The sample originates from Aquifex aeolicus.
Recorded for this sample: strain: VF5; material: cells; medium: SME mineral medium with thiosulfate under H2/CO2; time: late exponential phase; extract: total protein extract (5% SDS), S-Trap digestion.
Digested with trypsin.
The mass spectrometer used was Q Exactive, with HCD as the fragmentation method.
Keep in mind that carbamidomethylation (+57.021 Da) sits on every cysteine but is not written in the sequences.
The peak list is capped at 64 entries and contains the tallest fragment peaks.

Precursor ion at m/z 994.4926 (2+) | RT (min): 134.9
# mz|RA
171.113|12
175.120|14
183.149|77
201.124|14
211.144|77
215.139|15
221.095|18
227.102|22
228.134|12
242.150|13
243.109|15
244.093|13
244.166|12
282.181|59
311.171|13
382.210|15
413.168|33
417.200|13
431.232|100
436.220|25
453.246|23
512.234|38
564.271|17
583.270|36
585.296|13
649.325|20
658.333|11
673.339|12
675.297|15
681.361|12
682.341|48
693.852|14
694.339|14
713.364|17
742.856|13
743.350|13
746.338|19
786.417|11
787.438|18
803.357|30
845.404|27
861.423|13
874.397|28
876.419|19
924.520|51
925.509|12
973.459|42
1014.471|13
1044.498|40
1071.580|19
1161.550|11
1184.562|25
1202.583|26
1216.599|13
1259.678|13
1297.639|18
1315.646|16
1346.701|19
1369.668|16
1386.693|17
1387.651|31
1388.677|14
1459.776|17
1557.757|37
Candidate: VAPEGEVYQAGTLAGNPLAM (almost certain)
Modified residues: none
Formula: C87H138N22O29S
Calculated monoisotopic mass: 1986.9721 Da
Share of listed intensity explained: 47%
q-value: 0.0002
Protein match: Glutamate-1-semialdehyde 2,1-aminomutase (hemL, O66998)
Taxon: Aquifex aeolicus
Stretches of unproven order: V1-A2, P3-E6, G11-T12, G15-N16, P17-L18, A19-M20
Peak assignments:
- y2, 221.095
- y4, 431.232
- y7, 673.339
- y8, 786.417
- b2, 171.113
- b6, 583.270
- b7, 682.341
- b8, 845.404
- b9, 973.459
- b10, 1044.498
- b13, 1315.646
- b14, 1386.693
- b16, 1557.757
- y14-NH3, 1388.677
- b5-H2O, 436.220
- b12-H2O, 1184.562
- b13-H2O, 1297.639
- b14-NH3, 1369.668
- LAG internal, 242.150
- AGN internal, 243.109
- PLA internal, 282.181
- GNPL internal, 382.210
- PEGE internal, 413.168
- PEGEV internal, 512.234
- PEGEVY internal, 675.297